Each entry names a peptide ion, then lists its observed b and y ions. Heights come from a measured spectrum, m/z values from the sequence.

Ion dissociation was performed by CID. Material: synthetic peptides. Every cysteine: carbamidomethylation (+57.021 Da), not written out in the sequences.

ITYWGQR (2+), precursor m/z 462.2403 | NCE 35
175.119	2	y1
215.139	27	b2
303.178	2	y2
355.174	24	y5^2
360.199	38	y3
378.202	2	b3
405.698	4	y6^2
546.278	31	y4
564.282	5	b4
621.303	1	b5
709.342	100	y5
749.362	1	b6
810.389	14	y6

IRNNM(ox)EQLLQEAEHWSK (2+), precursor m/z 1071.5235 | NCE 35
384.235	3	b3
420.224	23	y3
498.278	5	b4
508.253	2	b8^2
557.283	40	y4
564.278	1	y9^2
645.314	3	b5
684.849	2	y11^2
686.326	14	y5
693.346	4	b11^2
728.864	4	b12^2
749.370	3	y12^2
757.363	44	y6
774.356	27	b6
793.386	10	b13^2
861.915	88	b14^2
886.405	29	y7
902.415	13	b7
936.931	7	y15^2
954.955	90	b15^2
998.471	94	b16^2
1014.464	29	y8
1015.499	32	b8
1127.548	28	y9
1128.583	48	b9
1240.632	16	y10
1256.642	38	b10
1368.691	21	y11
1385.684	51	b11
1456.721	29	b12
1497.733	6	y12
1585.764	100	b13
1644.769	3	y13
1722.823	37	b14
1758.812	2	y14
1872.854	6	y15
1908.902	1	b15
1995.934	1	b16

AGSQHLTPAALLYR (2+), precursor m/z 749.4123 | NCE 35
216.098	1	b3
338.182	2	y2
344.156	1	b4
348.177	1	b7^2
396.704	1	b8^2
402.242	1	y7^2
432.222	1	b9^2
451.266	4	y3
467.741	1	b10^2
481.215	15	b5
509.308	1	y9^2
524.283	1	b11^2
564.350	5	y4
577.838	18	y10^2
580.825	1	b12^2
594.299	39	b6
635.388	4	y5
641.867	2	y11^2
662.356	2	b13^2
685.383	7	y12^2
695.347	36	b7
706.425	4	y6
713.894	8	y13^2
792.400	1	b8
803.477	82	y7
863.437	2	b9
904.525	100	y8
934.474	3	b10
1017.609	64	y9
1047.558	4	b11
1154.668	15	y10
1160.642	4	b12
1282.727	1	y11
1323.706	5	b13
1369.759	1	y12

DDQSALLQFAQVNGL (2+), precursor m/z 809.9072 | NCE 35
231.061	1	b2
303.166	9	y3
359.120	4	b3
402.235	7	y4
446.152	7	b4
517.189	17	b5
530.293	24	y5
601.330	35	y6
630.273	71	b6
743.357	100	b7
748.399	90	y7
871.416	62	b8
876.457	69	y8
989.541	76	y9
1018.484	40	b9
1089.521	37	b10
1102.625	30	y10
1173.663	6	y11
1217.580	23	b11
1260.695	4	y12
1316.648	32	b12
1388.753	6	y13
1430.691	1	b13
1487.713	2	b14

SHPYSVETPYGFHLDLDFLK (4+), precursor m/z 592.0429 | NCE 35
204.136	1	y3^2
225.098	19	b2
243.111	1	b4^2
260.197	1	y2
286.627	1	b5^2
318.192	1	y5^2
322.151	4	b3
334.187	1	y8^3
336.161	6	b6^2
383.210	1	y9^3
400.682	10	b7^2
402.217	1	y10^3
407.265	3	y3
432.247	1	y7^2
451.206	27	b8^2
456.571	1	y11^3
485.214	1	b4
488.922	65	y12^3
499.733	2	b9^2
500.777	2	y8^2
522.605	35	y13^3
539.256	2	b14^3
565.619	7	y14^3
572.246	14	b5
574.311	9	y9^2
581.264	10	b10^2
598.642	1	y15^3
602.822	7	y10^2
609.775	1	b11^2
615.293	1	b16^3
627.652	1	y16^3
635.376	2	y5
653.635	7	b17^3
671.315	10	b6
682.007	1	y17^3
683.309	1	b12^2
684.353	13	y11^2
702.658	9	b18^3
714.358	4	y18^3
732.880	100	y12^2
740.353	2	b19^3
750.403	6	y6
760.044	1	y19^3
783.404	29	y13^2
800.357	11	b7
847.925	16	y14^2
863.487	2	y7
897.459	1	y15^2
901.405	8	b8
922.436	1	b16^2
940.975	1	y16^2
979.950	1	b17^2
998.458	1	b9
1000.546	1	y8
1053.484	1	b18^2
1071.033	1	y18^2
1147.615	1	y9
1204.636	1	y10

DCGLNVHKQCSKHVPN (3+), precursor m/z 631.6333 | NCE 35
230.114	18	y2
233.624	1	y4^2
276.065	4	b2
329.182	2	y3
333.086	3	b3
341.188	1	y6^2
421.203	1	y7^2
446.170	1	b4
462.721	1	b8^2
466.241	1	y4
485.232	1	y8^2
526.751	1	b9^2
549.280	8	y9^2
560.213	1	b5
606.766	3	b10^2
617.809	6	y10^2
650.282	1	b11^2
659.282	3	b6
667.343	4	y11^2
681.368	2	y6
714.330	4	b12^2
724.365	13	y12^2
780.907	5	y13^2
782.859	2	b13^2
796.341	3	b7
809.418	43	y14^2
832.393	100	b14^2
841.398	2	y7
889.433	2	y15^2
924.436	2	b8
969.457	1	y8
1052.494	1	b9
1097.552	1	y9
1212.525	1	b10
1234.611	1	y10
1299.557	1	b11
1333.679	1	y11
1427.652	1	b12

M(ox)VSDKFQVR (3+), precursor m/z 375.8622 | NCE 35
175.119	2	y1
247.111	7	b2
274.187	5	y2
275.161	4	y4^2
289.136	1	b5^2
334.143	5	b3
362.670	1	b6^2
396.722	5	y6^2
402.246	4	y3
426.700	1	b7^2
440.238	100	y7^2
449.170	1	b4
476.234	1	b8^2
489.772	12	y8^2
549.314	2	y4
577.265	1	b5
677.409	1	y5
724.333	1	b6
792.436	1	y6
852.392	1	b7

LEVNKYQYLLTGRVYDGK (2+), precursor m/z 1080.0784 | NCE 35
319.161	1	y3
342.202	1	b3
456.245	1	b4
482.225	2	y4
561.319	1	y10^2
576.308	1	b9^2
581.293	2	y5
584.340	2	b5
683.374	1	b11^2
737.394	1	y6
747.404	5	b6
788.412	2	y13^2
789.936	2	b13^2
794.416	8	y7
839.470	1	b14^2
852.459	4	y14^2
875.462	4	b7
895.463	13	y8
909.481	9	y15^2
921.001	2	b15^2
959.015	21	y16^2
978.515	100	b16^2
1007.026	3	b17^2
1008.547	12	y9
1023.536	3	y17^2
1038.526	4	b8
1121.631	8	y10
1151.609	4	b9
1264.694	5	b10
1284.695	10	y11
1365.741	3	b11
1412.753	9	y12
1422.763	1	b12
1575.817	11	y13
1578.864	3	b13
1677.932	2	b14
1703.911	1	y14
1817.954	1	y15
1840.996	1	b15
1917.023	1	y16
1956.023	2	b16

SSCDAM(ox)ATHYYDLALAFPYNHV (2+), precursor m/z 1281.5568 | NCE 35
369.188	1	y3
450.129	1	b4
521.166	1	b5
532.251	2	y4
629.304	96	y5
630.325	21	y11^2
652.240	1	b11^2
668.201	1	b6
709.753	1	b12^2
739.239	1	b7
766.295	1	b13^2
776.373	61	y6
793.388	1	y13^2
801.814	2	b14^2
840.286	2	b8
847.410	34	y7
858.356	1	b15^2
861.917	1	y14^2
893.874	1	b16^2
912.441	1	y15^2
947.960	2	y16^2
960.494	33	y8
967.408	1	b17^2
977.345	13	b9
1015.935	2	b18^2
1031.531	26	y9
1097.466	1	b19^2
1140.408	20	b10
1144.615	53	y10
1259.642	18	y11
1303.472	9	b11
1418.499	47	b12
1422.705	21	y12
1531.583	21	b13
1585.769	25	y13
1602.620	30	b14
1715.704	45	b15
1722.828	48	y14
1786.741	73	b16
1823.875	12	y15
1894.912	8	y16
1933.810	100	b17